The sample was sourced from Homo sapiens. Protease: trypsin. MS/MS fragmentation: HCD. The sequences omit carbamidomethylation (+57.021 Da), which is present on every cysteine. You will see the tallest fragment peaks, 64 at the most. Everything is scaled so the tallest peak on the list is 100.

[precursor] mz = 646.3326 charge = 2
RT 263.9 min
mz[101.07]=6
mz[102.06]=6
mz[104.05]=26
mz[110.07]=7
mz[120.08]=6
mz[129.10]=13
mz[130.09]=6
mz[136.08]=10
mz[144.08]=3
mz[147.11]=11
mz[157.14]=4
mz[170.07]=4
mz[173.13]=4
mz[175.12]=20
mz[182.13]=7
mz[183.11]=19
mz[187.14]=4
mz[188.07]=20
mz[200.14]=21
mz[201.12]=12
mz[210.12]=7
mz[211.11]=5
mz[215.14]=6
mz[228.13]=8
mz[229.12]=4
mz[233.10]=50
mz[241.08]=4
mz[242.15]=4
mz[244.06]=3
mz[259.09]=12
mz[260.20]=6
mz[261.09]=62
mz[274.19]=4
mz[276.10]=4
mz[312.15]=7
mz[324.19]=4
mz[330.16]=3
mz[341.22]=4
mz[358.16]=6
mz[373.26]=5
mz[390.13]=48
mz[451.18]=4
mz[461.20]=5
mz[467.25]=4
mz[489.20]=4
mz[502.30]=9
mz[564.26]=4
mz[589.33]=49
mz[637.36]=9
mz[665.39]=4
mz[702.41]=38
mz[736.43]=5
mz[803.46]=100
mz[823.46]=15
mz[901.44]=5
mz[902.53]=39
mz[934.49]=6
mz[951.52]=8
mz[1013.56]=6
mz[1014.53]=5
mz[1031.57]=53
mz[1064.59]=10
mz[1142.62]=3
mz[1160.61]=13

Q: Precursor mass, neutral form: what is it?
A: Evaluating 2 × (m/z − 1.00728) gives 1290.651 Da.

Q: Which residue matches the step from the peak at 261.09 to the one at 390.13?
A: With a residue mass of 129.04, glutamate (E) matches the gap of 129.04.

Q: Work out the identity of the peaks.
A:
  104.05 immonium M
  173.13 int(VT-28)
  175.12 y1
  183.11 int(VT-18)
  187.14 int(TL-28)
  201.12 int(VT)
  211.11 int(EV-18)
  215.14 int(TL)
  229.12 int(EV)
  233.10 a2
  241.08 int(EE-18)
  259.09 int(EE)
  261.09 b2
  274.19 y2
  312.15 int(EVT-18)
  330.16 int(EVT)
  358.16 int(EEV)
  373.26 y3
  390.13 b3
  461.20 a4
  489.20 b4
  502.30 y4
  589.33 y5
  702.41 y6
  803.46 y7
  902.53 y8
  1013.56 y9-18
  1031.57 y9
  1160.61 y10

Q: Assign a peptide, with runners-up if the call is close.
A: MEEVTLSEVVR, almost certain

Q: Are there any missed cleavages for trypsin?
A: Zero missed sites.

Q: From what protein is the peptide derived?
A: Protein FAM170A (FAM170A, A1A519), residues 158 to 168.

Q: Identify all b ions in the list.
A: b2, b3 and b4.

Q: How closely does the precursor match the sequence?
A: Taking 646.3318 as the calculated m/z, the error equals +1.3 ppm.